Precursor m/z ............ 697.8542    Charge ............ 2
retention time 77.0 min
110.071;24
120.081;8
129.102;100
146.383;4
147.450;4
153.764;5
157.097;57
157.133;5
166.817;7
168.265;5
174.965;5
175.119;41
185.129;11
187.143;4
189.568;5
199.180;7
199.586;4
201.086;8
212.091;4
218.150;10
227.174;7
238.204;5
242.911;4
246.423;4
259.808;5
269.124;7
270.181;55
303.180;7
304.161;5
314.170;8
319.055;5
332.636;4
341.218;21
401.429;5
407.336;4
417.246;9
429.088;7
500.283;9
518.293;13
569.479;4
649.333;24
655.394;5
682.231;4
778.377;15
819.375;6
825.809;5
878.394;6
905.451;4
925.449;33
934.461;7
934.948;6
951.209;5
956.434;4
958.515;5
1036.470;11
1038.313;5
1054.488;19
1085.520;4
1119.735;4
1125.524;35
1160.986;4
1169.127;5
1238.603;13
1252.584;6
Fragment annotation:
175.119,y1+ +R
304.161,y2+ +E
417.246,y3+ +L
518.293,y4+ +T
649.333,y5+ +M
778.377,y6+ +E
925.449,y7+ +F
1054.488,y8+ +E
1125.524,y9+ +A
1238.603,y10+ +L
157.097,b1+ +(+43.01)-I
270.181,b2+ +L
341.218,b3+ +A
500.283,y4-H2O+
1036.470,y8-H2O+
129.102,a1+
157.133,internal LA-CO
185.129,internal LA
201.086,internal AE
314.170,internal LAE
120.081,immonium F
Proposed sequence: (+43.01)-ILAEFEMTLER 0.99
Mods: carbamylation on the N-terminus | Formula: C61H99N15O20S | Theoretical neutral mass: 1393.6912 Da | Precursor mass error: +1.9 ppm | Share of listed intensity explained: 68%

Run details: Material from Homo sapiens was analysed. Sample conditions: clinical group: histologically normal; time: adult; material: CD4+ T cells; extract: basic reversed-phase peptide fractionation; method: basic reversed-phase fractionation, LTQ Orbitrap Velos; fraction: 22. Cleavage enzyme: trypsin. Fragmented using HCD.